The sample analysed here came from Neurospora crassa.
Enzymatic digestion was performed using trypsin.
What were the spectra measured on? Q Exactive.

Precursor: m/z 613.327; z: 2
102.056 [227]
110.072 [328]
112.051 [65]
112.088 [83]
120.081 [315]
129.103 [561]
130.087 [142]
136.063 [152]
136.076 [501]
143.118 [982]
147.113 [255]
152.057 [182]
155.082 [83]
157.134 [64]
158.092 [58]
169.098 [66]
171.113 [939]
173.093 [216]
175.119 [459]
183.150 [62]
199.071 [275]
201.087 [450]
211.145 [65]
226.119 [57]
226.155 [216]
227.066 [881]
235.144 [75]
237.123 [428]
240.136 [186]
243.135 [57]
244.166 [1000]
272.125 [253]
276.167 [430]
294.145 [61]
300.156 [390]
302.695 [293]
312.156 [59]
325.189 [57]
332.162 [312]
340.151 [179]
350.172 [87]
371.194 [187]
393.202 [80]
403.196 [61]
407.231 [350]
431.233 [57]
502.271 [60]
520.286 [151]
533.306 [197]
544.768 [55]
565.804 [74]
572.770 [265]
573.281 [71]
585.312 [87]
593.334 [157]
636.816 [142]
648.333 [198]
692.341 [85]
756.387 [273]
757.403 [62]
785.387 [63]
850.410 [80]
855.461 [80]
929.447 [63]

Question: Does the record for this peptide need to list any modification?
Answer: No, there is none to report.

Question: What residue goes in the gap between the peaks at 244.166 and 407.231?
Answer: The residue matching the gap of 163.065 is tyrosine (Y), residue mass 163.063.

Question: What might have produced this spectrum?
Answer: VAEAVYSVYPK
Confidence in the match: 0.99

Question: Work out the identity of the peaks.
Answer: 102.056 (E immonium); 129.103 (y(1)-18); 130.087 (y(1)-17); 136.076 (Y immonium); 143.118 (a(2)); 147.113 (y(1)); 171.113 (b(2)); 226.155 (y(2)-18); 244.166 (y(2)); 272.125 (internal-AEA); 300.156 (b(3)); 332.162 (internal-VYS-18); 350.172 (internal-VYS); 371.194 (b(4)); 407.231 (y(3)); 593.334 (y(5)); 756.387 (y(6)); 855.461 (y(7))

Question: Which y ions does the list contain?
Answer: y1, y2, y3, y5, y6 and y7.

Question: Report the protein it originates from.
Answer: Mitochondrial phosphate carrier protein (NCU05390, Q1K8S4), residues 206 to 216; it is shared, with other genes numbering 1.

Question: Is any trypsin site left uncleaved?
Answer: Zero.